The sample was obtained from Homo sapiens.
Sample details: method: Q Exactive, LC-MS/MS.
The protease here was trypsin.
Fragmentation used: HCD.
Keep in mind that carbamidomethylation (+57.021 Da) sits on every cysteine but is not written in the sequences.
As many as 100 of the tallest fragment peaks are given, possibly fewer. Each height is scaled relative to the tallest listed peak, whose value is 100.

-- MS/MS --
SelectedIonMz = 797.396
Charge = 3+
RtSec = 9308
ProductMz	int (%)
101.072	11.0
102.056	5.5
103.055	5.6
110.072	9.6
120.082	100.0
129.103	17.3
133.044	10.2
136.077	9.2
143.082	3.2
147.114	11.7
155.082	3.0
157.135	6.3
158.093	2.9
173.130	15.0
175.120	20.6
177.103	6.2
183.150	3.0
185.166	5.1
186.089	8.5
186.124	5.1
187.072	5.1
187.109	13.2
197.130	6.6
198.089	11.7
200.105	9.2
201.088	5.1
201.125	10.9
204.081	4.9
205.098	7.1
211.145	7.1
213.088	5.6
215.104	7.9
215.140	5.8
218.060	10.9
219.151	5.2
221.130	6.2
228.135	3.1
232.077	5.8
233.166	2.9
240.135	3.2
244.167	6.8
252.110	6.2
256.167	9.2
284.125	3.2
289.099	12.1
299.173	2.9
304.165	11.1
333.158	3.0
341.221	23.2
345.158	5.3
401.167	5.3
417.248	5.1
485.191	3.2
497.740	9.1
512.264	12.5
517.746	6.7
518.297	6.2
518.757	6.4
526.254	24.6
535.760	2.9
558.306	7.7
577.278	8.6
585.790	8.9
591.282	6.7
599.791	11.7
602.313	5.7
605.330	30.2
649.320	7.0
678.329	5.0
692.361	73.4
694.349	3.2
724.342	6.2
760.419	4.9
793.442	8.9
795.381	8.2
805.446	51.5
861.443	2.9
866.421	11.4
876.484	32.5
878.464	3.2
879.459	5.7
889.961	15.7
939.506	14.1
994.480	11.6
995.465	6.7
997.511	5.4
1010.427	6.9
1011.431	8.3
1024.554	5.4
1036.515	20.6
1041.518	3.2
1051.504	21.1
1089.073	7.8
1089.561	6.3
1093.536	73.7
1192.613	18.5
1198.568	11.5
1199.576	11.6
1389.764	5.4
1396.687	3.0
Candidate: FLHNPDAAQGFVGCALSSTIQ[Deamidated]R (0.99)
PTMs: deamidation on Q21; Molecular formula: C104H160N30O33S; Theoretical neutral mass: 2389.1485 Da; Cleavages seen: 17 of 21; Protein match: Methanethiol oxidase (SELENBP1, Q13228); Protein's organism: Homo sapiens; Residues whose order the peaks leave open: F1-N4, P5-D6
Ions assigned:
- Imm-Q, 101.07
- Imm-H, 110.07
- Imm-F, 120.08
- Imm-C(cam), 133.04
- internal AA, 143.08
- y1-NH3, 158.09
- internal LS-CO, 173.13
- y1, 175.12
- internal GF-CO, 177.10
- internal QG, 186.09
- internal DA, 187.07
- internal TI-H2O, 197.13
- internal AQ, 200.11
- internal LS, 201.13
- internal CA-CO, 204.08
- internal GF, 205.10
- internal PD, 213.09
- internal TI, 215.14
- internal GC, 218.06
- internal CA, 232.08
- a2, 233.17
- internal HN, 252.11
- internal PDA, 284.13
- internal GCA, 289.10
- y2, 304.17
- internal QGF, 333.16
- internal CAL, 345.16
- y3, 417.25
- b9^2+, 497.74
- b4, 512.26
- b10-NH3^2+, 517.75
- y4, 518.30
- y9^2+, 518.76
- b10^2+, 526.25
- b11-NH3^2+, 591.28
- b11^2+, 599.79
- y5, 605.33
- b12^2+, 649.32
- y6, 692.36
- b6, 724.34
- b7, 795.38
- y7, 805.45
- b8, 866.42
- y8, 876.48
- b9, 994.48
- y9, 1036.52
- b10, 1051.50
- y10, 1093.54
- y11, 1192.61
- b11, 1198.57
- b11 iso1, 1199.58
- y13, 1396.69